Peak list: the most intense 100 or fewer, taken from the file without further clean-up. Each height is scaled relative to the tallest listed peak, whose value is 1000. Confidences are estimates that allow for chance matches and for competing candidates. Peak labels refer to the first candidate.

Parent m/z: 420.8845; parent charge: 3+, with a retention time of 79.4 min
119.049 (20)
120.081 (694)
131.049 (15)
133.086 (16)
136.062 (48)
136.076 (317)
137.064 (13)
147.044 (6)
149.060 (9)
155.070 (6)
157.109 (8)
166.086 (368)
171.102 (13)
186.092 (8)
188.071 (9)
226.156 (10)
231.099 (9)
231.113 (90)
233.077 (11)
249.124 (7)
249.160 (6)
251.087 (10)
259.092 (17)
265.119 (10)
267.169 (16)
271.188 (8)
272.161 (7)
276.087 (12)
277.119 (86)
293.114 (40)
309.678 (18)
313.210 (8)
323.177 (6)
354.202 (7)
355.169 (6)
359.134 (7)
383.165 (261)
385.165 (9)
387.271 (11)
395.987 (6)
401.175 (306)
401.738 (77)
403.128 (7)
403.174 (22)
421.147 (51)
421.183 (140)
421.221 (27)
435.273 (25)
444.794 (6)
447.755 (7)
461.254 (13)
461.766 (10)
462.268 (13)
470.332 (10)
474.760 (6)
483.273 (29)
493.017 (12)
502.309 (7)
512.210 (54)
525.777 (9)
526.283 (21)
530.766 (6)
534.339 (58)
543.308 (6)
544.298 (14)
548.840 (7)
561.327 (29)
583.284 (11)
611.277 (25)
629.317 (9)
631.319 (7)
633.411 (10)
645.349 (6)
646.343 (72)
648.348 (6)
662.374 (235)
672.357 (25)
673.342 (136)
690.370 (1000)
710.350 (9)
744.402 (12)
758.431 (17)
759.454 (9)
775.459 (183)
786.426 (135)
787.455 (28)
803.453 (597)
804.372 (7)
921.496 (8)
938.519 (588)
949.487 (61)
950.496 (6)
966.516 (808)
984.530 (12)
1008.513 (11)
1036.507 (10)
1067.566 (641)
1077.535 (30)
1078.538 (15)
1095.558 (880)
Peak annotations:
166.086 → y1 +F
313.210 → b2 +RR
157.109 → b2^2
561.327 → b4 +FT
690.370 → b5 +E
803.453 → b6 +I
966.516 → b7 +Y
1095.558 → b8 +E
277.119 → y2-H2O
544.298 → b4-NH3
272.161 → b4-H2O^2
672.357 → b5-H2O
673.342 → b5-NH3
786.426 → b6-NH3
949.487 → b7-NH3
474.760 → b7-H2O^2
662.374 → a5
775.459 → a6
938.519 → a7
1067.566 → a8
231.099 → internal TE
231.113 → internal FT-H2O
249.124 → internal FT
265.119 → internal YE-CO
293.114 → internal YE
120.081 → imm F
136.076 → imm Y
950.496 → b7-NH3 M+1
Best match: RRFTEIYEF
Chance of being right: 99%
PTMs: none
Elemental formula: C59H85N15O16
Precursor mass error: +1.4 ppm
Explained intensity: 79%
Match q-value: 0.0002

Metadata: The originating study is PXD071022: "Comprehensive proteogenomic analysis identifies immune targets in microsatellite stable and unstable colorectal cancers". The sample was taken from Homo sapiens. The samples were not digested with a protease. Tandem mass spectra were obtained on Orbitrap Ascend.